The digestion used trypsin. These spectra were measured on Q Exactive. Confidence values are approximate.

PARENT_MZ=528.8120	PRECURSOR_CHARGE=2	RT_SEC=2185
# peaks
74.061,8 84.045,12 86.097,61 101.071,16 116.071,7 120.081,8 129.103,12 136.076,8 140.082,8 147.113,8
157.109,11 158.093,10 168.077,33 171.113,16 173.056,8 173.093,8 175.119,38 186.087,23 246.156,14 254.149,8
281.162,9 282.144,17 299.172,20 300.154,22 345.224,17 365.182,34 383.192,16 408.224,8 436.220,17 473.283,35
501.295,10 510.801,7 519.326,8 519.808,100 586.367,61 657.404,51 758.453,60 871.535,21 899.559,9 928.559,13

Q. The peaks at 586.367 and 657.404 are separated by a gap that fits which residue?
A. The match is alanine (A): gap 71.037, residue mass 71.037.

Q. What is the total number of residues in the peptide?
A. The peptide has 10 residues.

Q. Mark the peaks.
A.
| m/z | ion |
|---|---|
| 175.119 | y1 +R |
| 246.156 | y2 +A |
| 345.224 | y3 +V |
| 473.283 | y4 +Q |
| 586.367 | y5 +L |
| 657.404 | y6 +A |
| 758.453 | y7 +T |
| 871.535 | y8 +L |
| 928.559 | y9 +G |
| 186.087 | b2 +QG |
| 299.172 | b3 +L |
| 157.109 | y1-18 |
| 168.077 | b2-18 |
| 281.162 | b3-18 |
| 282.144 | b3-17 |
| 383.192 | b4-17 |
| 101.071 | a1 |
| 158.093 | a2 |
| 519.808 | p-18^2 |
| 171.113 | GL internal |
| 173.093 | TA internal |
| 74.061 | imm. T |
| 84.045 | imm. Q-17 |
| 86.097 | imm. L/I |

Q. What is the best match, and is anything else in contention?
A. QGLTALQVAR - firm, 99%

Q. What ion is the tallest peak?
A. m/z 519.808 is identified as p-18^2, representing the whole peptide after loss of water.

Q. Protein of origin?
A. Serine-Carboxyl Peptidase (FRAAL0791, Q0RSK2), residues 138 to 147.

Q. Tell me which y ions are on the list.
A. y1, y2, y3, y4, y5, y6, y7, y8 and y9.

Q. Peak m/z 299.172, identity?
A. m/z 299.172, ion b3, the first 3 residues (QGL), charge 1+.